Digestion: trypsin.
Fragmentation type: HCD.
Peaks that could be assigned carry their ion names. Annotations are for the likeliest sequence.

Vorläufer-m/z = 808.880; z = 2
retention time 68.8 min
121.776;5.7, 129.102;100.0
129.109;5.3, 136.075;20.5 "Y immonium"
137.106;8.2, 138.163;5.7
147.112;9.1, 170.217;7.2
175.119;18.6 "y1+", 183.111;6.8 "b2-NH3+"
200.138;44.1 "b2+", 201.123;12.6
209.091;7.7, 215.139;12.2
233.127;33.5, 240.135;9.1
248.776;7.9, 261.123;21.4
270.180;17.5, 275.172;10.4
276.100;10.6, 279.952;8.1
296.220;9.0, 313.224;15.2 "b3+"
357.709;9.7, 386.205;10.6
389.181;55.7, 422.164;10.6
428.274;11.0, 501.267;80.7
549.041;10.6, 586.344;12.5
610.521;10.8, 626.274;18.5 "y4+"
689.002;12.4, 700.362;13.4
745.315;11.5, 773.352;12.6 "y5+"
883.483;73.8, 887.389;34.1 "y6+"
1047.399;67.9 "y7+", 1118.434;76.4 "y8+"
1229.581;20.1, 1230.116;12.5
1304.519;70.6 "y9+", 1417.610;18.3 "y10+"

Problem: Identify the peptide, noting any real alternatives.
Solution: AKLWAC(+57.02)NFC(+57.02)YQR, probability 99%